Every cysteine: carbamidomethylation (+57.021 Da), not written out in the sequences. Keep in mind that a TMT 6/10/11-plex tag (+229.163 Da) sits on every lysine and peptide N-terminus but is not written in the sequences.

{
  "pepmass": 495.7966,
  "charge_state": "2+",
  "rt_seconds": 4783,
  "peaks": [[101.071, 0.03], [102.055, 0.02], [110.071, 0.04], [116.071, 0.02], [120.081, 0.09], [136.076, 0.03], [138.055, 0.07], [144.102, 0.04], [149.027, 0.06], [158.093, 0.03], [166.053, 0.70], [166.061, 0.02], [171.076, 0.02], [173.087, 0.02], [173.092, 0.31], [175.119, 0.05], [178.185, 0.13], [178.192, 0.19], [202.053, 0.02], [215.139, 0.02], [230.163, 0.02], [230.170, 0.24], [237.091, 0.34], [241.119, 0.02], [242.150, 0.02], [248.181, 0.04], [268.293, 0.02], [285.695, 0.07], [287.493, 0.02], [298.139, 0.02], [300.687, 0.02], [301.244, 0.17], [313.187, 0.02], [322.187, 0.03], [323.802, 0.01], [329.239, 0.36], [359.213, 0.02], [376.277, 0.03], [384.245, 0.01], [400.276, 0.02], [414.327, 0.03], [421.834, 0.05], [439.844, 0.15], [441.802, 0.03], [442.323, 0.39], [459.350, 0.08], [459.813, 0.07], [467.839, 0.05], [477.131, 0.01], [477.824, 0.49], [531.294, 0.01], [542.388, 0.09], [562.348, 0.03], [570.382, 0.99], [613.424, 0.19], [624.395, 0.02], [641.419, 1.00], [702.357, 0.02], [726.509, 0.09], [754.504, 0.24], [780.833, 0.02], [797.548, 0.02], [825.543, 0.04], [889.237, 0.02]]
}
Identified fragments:
ion	m/z
b4	641.42
b3	570.38
y1	166.05
b2	442.32
b1	329.24
y2	237.09
y2-CH4SO	173.09
b5	754.50
cleaved tag	230.17
a4	613.42
a1	301.24
a3	542.39
a5	726.51
b6	825.54
a2	414.33
Q immonium	101.07
y1-CH4SO	102.06
b4-NH3	624.40
IQA internal	313.19
a6	797.55
IQ internal	242.15
Best candidate: VIQALAM[+15.9949]
Reliability: toss-up
Also possible: VLQAIAM[+15.9949] [toss-up]

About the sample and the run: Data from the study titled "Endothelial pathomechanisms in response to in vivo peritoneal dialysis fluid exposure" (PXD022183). The sample under study is from Homo sapiens. The proteins underwent trypsin digestion. Spectra from Q Exactive, fragmentation method HCD.